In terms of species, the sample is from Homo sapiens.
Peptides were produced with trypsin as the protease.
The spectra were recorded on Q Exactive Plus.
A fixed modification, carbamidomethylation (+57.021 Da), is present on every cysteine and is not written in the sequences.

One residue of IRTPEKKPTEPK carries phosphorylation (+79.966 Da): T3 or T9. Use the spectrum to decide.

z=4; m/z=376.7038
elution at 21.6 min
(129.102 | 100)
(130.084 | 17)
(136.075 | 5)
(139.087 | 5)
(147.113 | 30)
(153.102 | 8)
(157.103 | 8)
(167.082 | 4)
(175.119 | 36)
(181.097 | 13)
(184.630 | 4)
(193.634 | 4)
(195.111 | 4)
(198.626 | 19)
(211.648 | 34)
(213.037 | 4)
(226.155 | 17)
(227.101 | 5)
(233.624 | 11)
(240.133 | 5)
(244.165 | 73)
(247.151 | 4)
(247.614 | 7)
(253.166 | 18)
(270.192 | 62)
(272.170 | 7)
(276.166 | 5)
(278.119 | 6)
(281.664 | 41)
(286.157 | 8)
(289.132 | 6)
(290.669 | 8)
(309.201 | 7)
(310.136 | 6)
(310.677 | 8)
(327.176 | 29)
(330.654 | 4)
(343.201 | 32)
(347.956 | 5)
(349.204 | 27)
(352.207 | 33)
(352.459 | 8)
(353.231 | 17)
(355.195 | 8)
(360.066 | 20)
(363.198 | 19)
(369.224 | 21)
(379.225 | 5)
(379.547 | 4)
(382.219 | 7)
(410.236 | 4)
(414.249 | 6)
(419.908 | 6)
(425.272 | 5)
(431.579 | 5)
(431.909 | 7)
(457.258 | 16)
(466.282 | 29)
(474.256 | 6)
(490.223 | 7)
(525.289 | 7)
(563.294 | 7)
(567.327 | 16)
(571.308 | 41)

The site is T3, and the peptide is written IRT(+79.97)PEKKPTEPK. T3 accounts for y5++ at 286.157, y4 at 474.256 and y5 at 571.308, which T9 cannot do.

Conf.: confident
Explained peaks: {"147.113": "y1", "244.165": "y2", "474.256": "y4", "571.308": "y5", "286.157": "y5++", "414.249": "y7++", "270.192": "b2", "129.102": "y1-H2O", "130.084": "y1-NH3", "226.155": "y2-H2O", "355.195": "y3-H2O", "253.166": "b2-NH3", "353.231": "b3-H3PO4", "352.207": "prec-H3PO4++++", "352.459": "prec-H3PO4++++ isotope"}